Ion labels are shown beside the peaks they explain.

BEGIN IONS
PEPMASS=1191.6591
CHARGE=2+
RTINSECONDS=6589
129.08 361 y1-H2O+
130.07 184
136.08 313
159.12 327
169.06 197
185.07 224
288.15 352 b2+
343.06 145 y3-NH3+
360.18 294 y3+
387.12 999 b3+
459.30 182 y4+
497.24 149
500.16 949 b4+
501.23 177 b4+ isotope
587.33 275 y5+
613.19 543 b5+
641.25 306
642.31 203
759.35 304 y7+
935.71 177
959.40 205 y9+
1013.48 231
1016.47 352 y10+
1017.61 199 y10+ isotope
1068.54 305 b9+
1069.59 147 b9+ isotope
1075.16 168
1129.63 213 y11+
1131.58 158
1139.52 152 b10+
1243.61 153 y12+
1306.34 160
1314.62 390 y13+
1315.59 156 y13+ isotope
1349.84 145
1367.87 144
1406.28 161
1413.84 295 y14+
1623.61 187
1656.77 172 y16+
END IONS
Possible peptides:
1. [Formyl]-MQVILLDKVANLGSLGDQVNVK [0.85]
Mods: formylation on the N-terminus | Molecular formula: C104H180N28O33S | Precursor mass error: +2.0 ppm | Matched intensity: 68% | Cleavages seen: 15 of 21 | Measured neutral mass: 2381.304 Da | Residues the ladder does not order: M1-Q2, D7-K8, S14-L15, G16-D17, N20-K22

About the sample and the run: Digest: trypsin. The instrument in this experiment was Orbitrap Fusion; ions were fragmented by HCD. Fragment tolerance: 0.5 m/z.